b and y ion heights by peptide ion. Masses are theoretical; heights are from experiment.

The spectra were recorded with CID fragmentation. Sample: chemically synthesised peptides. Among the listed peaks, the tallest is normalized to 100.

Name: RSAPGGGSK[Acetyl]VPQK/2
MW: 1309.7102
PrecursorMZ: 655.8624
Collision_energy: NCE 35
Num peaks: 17
244.140 2 b2
275.171 2 y2
315.178 2 b3
372.224 41 y3
412.230 3 b4
420.720 2 b9++
470.254 2 b10++
471.293 4 y4
526.273 1 b6
583.295 3 b7
641.398 1 y5
670.327 2 b8
840.432 9 b9
939.501 100 b10
996.547 3 y10
1154.616 1 y12
1164.612 7 b12

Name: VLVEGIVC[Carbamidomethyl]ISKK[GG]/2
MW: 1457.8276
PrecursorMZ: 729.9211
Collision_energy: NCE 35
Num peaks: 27
213.160 6 b2
261.156 28 y1
312.228 9 b3
389.251 35 y2
424.737 3 y6++
441.271 13 b4
476.283 53 y3
481.279 3 y7++
498.292 15 b5
509.789 6 y8++
574.311 17 y9++
589.367 27 y4
599.847 8 b11++
611.376 45 b6
623.845 63 y10++
680.387 19 y11++
710.445 29 b7
749.397 81 y5
848.466 100 y6
870.475 22 b8
961.550 16 y7
983.559 24 b9
1018.571 51 y8
1070.591 29 b10
1147.614 33 y9
1198.686 24 b11
1246.682 11 y10

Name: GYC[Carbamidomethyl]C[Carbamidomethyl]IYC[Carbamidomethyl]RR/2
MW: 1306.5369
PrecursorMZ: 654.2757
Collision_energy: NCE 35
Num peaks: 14
221.092 27 b2
331.220 13 y2
381.123 80 b3
384.203 27 y5++
464.218 40 y6++
491.251 20 y3
541.153 40 b4
544.233 100 y7++
625.765 67 y8++
767.398 13 y5
817.301 20 b6
927.429 13 y6
977.331 13 b7
1133.432 100 b8

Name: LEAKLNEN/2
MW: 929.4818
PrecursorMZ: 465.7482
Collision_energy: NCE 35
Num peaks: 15
133.061 2 y1
243.134 46 b2
262.103 2 y2
314.171 5 b3
376.146 2 y3
399.721 11 b7++
409.206 9 y7++
442.266 5 b4
489.230 3 y4
555.350 3 b5
617.325 8 y5
669.393 5 b6
688.362 100 y6
798.436 20 b7
817.405 8 y7

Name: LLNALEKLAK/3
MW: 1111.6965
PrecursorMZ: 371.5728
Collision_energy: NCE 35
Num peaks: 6
227.175 10 b2
386.750 2 y7++
443.771 100 y8++
500.314 31 y9++
588.372 2 y5
701.456 2 y6